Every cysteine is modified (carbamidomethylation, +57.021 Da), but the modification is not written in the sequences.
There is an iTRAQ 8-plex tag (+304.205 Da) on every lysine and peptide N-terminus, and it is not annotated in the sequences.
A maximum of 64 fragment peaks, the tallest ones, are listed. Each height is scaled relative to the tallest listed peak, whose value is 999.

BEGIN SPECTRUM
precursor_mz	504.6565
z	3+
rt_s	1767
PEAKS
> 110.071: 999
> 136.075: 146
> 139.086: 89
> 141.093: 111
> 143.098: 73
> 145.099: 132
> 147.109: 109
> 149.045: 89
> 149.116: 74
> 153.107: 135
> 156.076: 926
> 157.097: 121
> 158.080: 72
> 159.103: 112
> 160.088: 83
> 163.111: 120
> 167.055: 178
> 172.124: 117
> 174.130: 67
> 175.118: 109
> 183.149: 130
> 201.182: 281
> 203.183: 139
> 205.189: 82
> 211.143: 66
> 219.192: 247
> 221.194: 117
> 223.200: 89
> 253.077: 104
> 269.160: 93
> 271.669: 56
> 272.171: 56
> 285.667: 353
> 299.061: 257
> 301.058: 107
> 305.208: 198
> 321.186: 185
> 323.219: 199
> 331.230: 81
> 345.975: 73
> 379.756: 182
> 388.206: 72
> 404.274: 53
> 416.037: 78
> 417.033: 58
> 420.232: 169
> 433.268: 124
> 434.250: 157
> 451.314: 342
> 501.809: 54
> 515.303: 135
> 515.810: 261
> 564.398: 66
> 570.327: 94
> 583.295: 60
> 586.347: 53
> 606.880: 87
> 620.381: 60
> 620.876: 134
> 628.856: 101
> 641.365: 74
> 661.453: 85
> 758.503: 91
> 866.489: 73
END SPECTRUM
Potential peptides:
#1 GAHALPPLK: high
PTMs: only the fixed ones
Theoretical neutral mass: 1510.9445 Da
Mass error: +2.1 ppm
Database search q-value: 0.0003
Fragment matches: 110.071 -> H immonium; 285.667 -> b3(2+); 305.208 -> intact tag; 321.186 -> b4(2+); 331.230 -> y3(2+); 379.756 -> y4(2+); 433.268 -> b2; 451.314 -> y1; 564.398 -> y2; 570.327 -> b3; 641.365 -> b4; 661.453 -> y3; 758.503 -> y4

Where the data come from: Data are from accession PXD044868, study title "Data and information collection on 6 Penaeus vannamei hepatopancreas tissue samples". Organism: Penaeus vannamei. Sample details: material: hepatopancreas; treatment: white spot syndrome virus infection; time: 12 h post infection. The protein sample was treated with trypsin for digestion. The instrument was Q Exactive HF.